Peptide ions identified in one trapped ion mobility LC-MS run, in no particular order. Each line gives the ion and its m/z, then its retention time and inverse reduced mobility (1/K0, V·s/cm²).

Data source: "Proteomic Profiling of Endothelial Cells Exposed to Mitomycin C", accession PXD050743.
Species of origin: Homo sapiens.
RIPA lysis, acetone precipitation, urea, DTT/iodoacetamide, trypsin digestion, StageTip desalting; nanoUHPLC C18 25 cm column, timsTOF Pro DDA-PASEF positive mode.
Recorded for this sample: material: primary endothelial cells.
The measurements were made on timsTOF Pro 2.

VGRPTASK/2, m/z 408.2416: 5.2 min, 1/K0 0.794
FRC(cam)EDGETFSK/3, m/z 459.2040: 10.2 min, 1/K0 0.773
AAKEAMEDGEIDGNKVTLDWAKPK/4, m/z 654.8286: 28.7 min, 1/K0 0.905
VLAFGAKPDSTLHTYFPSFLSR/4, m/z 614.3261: 53.5 min, 1/K0 0.962
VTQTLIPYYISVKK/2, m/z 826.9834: 39.4 min, 1/K0 1.122
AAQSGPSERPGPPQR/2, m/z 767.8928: 7.3 min, 1/K0 1.042
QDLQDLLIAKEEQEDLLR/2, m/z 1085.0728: 49.1 min, 1/K0 1.320
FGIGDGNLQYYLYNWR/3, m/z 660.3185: 58.4 min, 1/K0 0.892
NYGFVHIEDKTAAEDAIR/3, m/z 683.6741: 27.8 min, 1/K0 0.930
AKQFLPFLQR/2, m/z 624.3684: 38.8 min, 1/K0 0.918
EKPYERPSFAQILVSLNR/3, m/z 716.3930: 48.0 min, 1/K0 0.871
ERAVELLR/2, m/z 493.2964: 15.9 min, 1/K0 0.841
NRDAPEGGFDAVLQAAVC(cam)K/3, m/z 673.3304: 42.6 min, 1/K0 0.965
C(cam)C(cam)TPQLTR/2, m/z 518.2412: 10.8 min, 1/K0 0.843
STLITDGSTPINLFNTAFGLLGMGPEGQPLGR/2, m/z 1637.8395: 64.1 min, 1/K0 1.490
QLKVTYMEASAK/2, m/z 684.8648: 17.5 min, 1/K0 0.987
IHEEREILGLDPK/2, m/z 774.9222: 21.5 min, 1/K0 1.058